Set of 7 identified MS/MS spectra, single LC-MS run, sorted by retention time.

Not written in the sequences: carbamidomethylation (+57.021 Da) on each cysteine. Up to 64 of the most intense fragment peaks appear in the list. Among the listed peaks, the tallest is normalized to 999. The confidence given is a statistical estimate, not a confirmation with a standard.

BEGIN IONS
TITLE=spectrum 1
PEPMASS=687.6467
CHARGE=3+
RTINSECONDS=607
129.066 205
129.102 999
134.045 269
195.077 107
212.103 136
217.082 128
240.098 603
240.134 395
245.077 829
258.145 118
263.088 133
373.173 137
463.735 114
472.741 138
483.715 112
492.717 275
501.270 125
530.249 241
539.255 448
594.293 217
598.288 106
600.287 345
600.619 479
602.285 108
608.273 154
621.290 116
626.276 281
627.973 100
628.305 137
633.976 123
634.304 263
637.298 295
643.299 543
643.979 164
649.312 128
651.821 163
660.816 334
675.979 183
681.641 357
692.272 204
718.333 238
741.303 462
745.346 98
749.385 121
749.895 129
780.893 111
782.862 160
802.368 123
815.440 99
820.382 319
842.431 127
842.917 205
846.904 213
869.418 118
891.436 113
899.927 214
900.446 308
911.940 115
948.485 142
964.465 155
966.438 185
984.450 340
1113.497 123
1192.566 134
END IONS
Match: (pyro)-QQEKEDKDEKKKGEDED
Reliability: 99%
Molecular formula: C83H133N23O38
Calculated monoisotopic mass: 2059.9182 Da
Bond coverage: 11 of 16
Species: Homo sapiens
Precursor neutral mass: 2059.918 Da
Labelled peaks:
134.045	y1+
212.103	a2+
240.098	b2+
240.134	EK-H2O internal
245.077	y2-H2O+
258.145	EK internal
263.088	y2+
373.173	KED internal
483.715	b8-H2O++
492.717	b8++
501.270	KEDK internal
530.249	y9-H2O++
539.255	y9++
598.288	a5+
608.273	b5-H2O+
621.290	b10++
626.276	b5+
651.821	y11-H2O++
660.816	y11++
681.641	p-H2O+++
692.272	y6+
718.333	y12++
741.303	b6+
749.385	b12++
782.862	y13++
802.368	y7-H2O+
820.382	y7+
846.904	y14++
899.927	b15++
964.465	b16++
966.438	y16-H2O++

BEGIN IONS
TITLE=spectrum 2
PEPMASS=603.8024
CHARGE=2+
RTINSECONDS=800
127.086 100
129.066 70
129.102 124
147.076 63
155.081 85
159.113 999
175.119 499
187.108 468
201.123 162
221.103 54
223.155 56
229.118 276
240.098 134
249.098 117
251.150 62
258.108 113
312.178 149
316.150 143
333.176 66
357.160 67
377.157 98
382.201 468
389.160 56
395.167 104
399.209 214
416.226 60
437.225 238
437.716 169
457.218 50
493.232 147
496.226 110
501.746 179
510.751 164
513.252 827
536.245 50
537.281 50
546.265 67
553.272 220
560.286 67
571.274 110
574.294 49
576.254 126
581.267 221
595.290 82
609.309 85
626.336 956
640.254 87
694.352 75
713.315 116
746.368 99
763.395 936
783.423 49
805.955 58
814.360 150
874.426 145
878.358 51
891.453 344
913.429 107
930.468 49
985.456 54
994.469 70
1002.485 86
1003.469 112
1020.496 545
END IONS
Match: SVEQHINSHR
Reliability: 99%
Molecular formula: C49H79N19O17
Calculated monoisotopic mass: 1205.5901 Da
Bond coverage: 9 of 9
Species: Homo sapiens
Precursor neutral mass: 1205.590 Da
Labelled peaks:
159.113	a2+
175.119	y1+
187.108	b2+
201.123	VE-CO internal
223.155	HI-CO internal
229.118	VE internal
240.098	EQ-H2O internal
251.150	HI internal
258.108	EQ internal
312.178	y2+
316.150	b3+
377.157	EQH-H2O internal
382.201	y6++
395.167	EQH internal
399.209	y3+
437.225	y7-H2O++
437.716	y7-NH3++
496.226	y4-NH3+
501.746	y8-H2O++
510.751	y8++
513.252	y4+
553.272	a5+
560.286	y9++
581.267	b5+
595.290	p-NH3++
609.309	y5-NH3+
626.336	y5+
694.352	b6+
746.368	y6-NH3+
763.395	y6+
874.426	y7-NH3+
891.453	y7+
1002.485	y8-H2O+
1003.469	y8-NH3+
1020.496	y8+

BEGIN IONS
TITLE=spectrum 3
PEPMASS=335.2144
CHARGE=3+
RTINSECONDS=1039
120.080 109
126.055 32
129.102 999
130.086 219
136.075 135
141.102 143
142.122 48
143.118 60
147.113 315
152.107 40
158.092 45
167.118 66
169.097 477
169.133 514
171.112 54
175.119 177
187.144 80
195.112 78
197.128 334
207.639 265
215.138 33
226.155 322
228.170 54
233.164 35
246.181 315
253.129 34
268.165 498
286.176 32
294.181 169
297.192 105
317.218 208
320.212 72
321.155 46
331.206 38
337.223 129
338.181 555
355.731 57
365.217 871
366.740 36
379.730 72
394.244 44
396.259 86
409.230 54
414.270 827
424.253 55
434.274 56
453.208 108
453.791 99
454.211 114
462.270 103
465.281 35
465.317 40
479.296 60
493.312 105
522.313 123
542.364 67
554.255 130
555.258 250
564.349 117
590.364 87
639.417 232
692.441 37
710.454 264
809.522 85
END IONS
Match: PPVAPKPAVK
Reliability: 99%
Molecular formula: C48H82N12O11
Calculated monoisotopic mass: 1002.6226 Da
Bond coverage: 9 of 9
Species: Homo sapiens
Precursor neutral mass: 1002.621 Da
Labelled peaks:
129.102	y1-H2O+
130.086	y1-NH3+
141.102	AP-CO internal
143.118	VA-CO internal
147.113	y1+
167.118	a2+
169.097	AP internal
169.133	PV-CO internal
171.112	VA internal
195.112	b2+
197.128	PV internal
207.639	y4++
226.155	PK internal
228.170	y2-H2O+
246.181	y2+
268.165	PVA internal
294.181	b3+
297.192	APK internal
317.218	y3+
320.212	y6++
337.223	a4+
355.731	y7++
365.217	b4+
379.730	b8++
394.244	APKP internal
396.259	y4-H2O+
414.270	y4+
434.274	a5+
453.791	y9++
462.270	b5+
493.312	PVAPK internal
542.364	y5+
590.364	b6+
639.417	y6+
710.454	y7+
809.522	y8+

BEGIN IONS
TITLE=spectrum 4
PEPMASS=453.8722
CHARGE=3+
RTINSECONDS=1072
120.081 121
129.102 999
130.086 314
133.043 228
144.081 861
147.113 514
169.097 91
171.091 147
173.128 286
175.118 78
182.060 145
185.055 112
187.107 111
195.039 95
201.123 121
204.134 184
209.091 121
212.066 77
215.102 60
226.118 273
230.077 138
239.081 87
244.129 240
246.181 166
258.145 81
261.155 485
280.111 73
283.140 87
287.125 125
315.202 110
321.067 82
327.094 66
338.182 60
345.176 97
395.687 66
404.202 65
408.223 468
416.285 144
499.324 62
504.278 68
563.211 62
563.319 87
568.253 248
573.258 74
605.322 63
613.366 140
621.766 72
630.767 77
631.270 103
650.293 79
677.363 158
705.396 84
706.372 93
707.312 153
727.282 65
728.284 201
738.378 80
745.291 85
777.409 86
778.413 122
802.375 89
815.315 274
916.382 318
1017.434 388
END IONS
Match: VDKTTSCCFGGK
Reliability: 99%
Molecular formula: C55H90N16O20S2
Calculated monoisotopic mass: 1358.5959 Da
Bond coverage: 9 of 11
Species: Homo sapiens
Precursor neutral mass: 1358.595 Da
Labelled peaks:
120.081	imm(F)
129.102	y1-H2O+
130.086	y1-NH3+
133.043	imm(C(cam))
147.113	y1+
187.107	a2+
204.134	y2+
215.102	b2+
244.129	y3-NH3+
261.155	y3+
315.202	a3+
345.176	DKT internal
408.223	y4+
568.253	y5+
573.258	y10++
621.766	y11-H2O++
630.767	y11++
631.270	y11++ M+1
728.284	y6+
815.315	y7+

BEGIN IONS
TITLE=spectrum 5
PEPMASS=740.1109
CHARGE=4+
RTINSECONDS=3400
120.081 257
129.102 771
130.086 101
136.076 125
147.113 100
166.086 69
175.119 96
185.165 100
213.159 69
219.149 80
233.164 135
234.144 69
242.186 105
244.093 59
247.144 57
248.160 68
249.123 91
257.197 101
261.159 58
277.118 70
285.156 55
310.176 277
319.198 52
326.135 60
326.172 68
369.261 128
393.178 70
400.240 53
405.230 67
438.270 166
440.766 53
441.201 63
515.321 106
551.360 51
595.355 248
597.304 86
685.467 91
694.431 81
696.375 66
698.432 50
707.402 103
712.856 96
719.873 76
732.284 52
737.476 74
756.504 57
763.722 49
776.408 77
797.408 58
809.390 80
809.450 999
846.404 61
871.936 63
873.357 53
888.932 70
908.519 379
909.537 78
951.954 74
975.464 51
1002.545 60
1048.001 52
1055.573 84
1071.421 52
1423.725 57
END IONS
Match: LVRPEVDVM(ox)CTAFHDNEETFLKKY
Reliability: 99%
Molecular formula: C131H201N33O41S2
Calculated monoisotopic mass: 2956.4099 Da
Bond coverage: 13 of 23
Species: Homo sapiens
Precursor neutral mass: 2956.414 Da
Labelled peaks:
120.081	imm(F)
136.076	imm(Y)
185.165	a2+
213.159	b2+
233.164	FL-CO internal
242.186	LK internal
244.093	NE internal
249.123	TF internal
257.197	KK internal
261.159	FL internal
310.176	y2+
326.172	PEV internal
369.261	b3+
400.240	y6++
405.230	b7++
438.270	y3+
441.201	PEVD internal
551.360	y4+
595.355	b5+
694.431	b6+
698.432	y5+
809.450	b7+
871.936	y14++
908.519	b8+
951.954	y15++
1055.573	b9+

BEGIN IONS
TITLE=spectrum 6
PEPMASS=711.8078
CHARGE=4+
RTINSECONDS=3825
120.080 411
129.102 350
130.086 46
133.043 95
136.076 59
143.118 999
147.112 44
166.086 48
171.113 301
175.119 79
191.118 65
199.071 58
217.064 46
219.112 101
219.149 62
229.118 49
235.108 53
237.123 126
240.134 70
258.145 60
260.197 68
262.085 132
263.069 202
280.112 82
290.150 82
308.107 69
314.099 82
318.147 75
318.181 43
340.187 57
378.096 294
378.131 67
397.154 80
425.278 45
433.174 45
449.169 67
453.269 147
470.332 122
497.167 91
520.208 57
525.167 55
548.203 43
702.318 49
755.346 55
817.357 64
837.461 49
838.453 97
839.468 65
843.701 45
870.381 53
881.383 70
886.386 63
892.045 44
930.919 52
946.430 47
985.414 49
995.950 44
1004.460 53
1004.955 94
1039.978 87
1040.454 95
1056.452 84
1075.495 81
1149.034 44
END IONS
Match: AVM(ox)DDFAAFVEKCCKADDKETCFA
Reliability: 90%
Molecular formula: C120H182N30O42S4
Calculated monoisotopic mass: 2843.1911 Da
Bond coverage: 9 of 23
Species: Homo sapiens
Precursor neutral mass: 2843.202 Da
Labelled peaks:
120.080	imm(F)
133.043	imm(C(cam))
143.118	a2+
171.113	b2+
219.112	y2-H2O+
237.123	y2+
290.150	a3+
318.147	b3+
318.181	AFV internal
378.096	M(ox)DD internal
378.131	DDF internal
397.154	y3+
433.174	b4+
449.169	DDFA internal
520.208	y9-NH3++
525.167	M(ox)DDF internal
548.203	b5+
755.346	y6+
870.381	y7+
881.383	y14++
886.386	b15-NH3++
892.045	y22+++

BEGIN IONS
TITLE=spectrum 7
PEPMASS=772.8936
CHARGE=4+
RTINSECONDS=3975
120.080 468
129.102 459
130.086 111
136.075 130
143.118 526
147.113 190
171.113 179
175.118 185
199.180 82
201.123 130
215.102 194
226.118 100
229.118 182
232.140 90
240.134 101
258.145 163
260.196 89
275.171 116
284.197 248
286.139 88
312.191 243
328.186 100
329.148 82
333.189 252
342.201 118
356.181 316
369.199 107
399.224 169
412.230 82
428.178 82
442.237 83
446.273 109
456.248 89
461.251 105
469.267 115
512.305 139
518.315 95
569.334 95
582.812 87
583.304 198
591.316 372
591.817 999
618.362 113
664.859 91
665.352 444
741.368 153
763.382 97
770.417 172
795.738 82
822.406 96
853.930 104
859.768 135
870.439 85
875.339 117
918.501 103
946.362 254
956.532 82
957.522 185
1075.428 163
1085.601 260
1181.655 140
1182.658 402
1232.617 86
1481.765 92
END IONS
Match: GILDILDEENRLPQPSDQHFTSAVHQK at M+1
Reliability: 90%
Molecular formula: C134H211N39O45
Calculated monoisotopic mass: 3086.5421 Da
Bond coverage: 8 of 26
Species: Homo sapiens
Precursor neutral mass: 3087.545 Da (M+1 peak)
Labelled peaks:
120.080	imm(F)
129.102	y1-H2O+
130.086	y1-NH3+
143.118	a2+
147.113	y1+
171.113	b2+
258.145	y2-NH3+
275.171	y2+
284.197	b3+
342.201	ILD internal
399.224	b4+
412.230	y3+
428.178	QPSD internal
512.305	b5+
770.417	y7+

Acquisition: Organism of origin: Homo sapiens. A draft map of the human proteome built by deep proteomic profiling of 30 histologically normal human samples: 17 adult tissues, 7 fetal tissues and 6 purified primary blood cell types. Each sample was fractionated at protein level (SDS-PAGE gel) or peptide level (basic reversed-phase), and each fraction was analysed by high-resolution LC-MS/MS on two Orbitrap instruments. Sample conditions: clinical group: histologically normal; time: fetal; material: gut; extract: basic reversed-phase peptide fractionation; method: basic reversed-phase fractionation, LTQ Orbitrap Elite; fraction: 20. Peptide fragmentation: HCD.